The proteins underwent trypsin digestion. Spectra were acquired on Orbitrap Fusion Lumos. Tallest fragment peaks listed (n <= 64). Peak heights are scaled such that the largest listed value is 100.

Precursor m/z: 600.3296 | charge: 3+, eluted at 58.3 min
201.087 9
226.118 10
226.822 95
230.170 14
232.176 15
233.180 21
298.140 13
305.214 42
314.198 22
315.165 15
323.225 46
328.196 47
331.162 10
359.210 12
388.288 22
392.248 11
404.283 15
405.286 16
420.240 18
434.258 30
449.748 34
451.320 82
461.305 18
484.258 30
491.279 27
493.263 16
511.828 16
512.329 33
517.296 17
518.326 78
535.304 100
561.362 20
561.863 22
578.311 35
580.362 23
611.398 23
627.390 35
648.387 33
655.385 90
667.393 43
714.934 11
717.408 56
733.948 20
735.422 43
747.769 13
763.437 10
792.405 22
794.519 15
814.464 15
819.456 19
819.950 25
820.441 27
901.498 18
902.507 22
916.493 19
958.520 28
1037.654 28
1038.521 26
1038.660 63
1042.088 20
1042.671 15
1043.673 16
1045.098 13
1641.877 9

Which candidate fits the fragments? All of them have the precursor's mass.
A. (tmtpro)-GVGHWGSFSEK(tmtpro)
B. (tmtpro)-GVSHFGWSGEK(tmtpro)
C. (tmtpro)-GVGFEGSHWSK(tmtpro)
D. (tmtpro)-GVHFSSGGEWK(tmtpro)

Choice A, (tmtpro)-GVGHWGSFSEK(tmtpro). Compare the matched b and y ions: 12 for A, 4 for B, 3 for C and 3 for D.

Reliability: 99%
Fragment matches:
  305.214 tag ion
  328.196 b4++
  449.748 b6++
  451.320 y1
  461.305 b2
  484.258 b7-H2O++
  493.263 b7++
  518.326 b3
  580.362 y2
  627.390 a4
  655.385 b4
  667.393 y3
  814.464 y4
  901.498 y5
  958.520 y6